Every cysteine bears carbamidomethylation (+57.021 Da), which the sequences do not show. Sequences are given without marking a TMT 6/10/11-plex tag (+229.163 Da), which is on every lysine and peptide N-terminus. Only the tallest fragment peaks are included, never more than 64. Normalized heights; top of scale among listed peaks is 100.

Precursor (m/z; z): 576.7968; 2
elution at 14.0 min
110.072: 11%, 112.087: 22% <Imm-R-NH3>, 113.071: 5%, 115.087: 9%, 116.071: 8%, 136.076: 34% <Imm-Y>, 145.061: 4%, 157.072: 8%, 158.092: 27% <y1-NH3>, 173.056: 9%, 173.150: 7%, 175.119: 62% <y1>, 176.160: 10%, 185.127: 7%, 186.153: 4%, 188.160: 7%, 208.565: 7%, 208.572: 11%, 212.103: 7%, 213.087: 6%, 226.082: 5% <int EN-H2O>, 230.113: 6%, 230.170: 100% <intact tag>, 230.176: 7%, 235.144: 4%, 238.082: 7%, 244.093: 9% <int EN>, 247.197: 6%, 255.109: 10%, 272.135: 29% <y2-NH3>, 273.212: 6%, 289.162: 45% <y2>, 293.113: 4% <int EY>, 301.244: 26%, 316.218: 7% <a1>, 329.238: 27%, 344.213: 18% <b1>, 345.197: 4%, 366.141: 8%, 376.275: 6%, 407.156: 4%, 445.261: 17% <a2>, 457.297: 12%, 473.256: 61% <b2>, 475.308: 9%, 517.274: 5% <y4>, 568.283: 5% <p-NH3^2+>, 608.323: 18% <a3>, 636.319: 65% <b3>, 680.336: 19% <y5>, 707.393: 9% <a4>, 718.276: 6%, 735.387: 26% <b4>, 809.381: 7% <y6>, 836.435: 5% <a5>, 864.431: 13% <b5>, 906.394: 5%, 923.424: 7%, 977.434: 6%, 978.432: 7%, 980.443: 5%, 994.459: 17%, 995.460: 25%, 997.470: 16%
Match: NEYVENR (prob. 0.99)
Mods: only the fixed ones
Formula: C46[13C]4H78N13[15N]O17
Calculated mass: 1151.5774 Da
Error: +1.4 ppm
Matched intensity: 63%
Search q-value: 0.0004
Order taken from the database: none

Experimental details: The material is from Homo sapiens. Conditions of this sample: run type: fraction series; material: cells; fraction: 1. The enzyme used for digestion was trypsin. Fragment spectra were generated by HCD and measured on Q Exactive HF.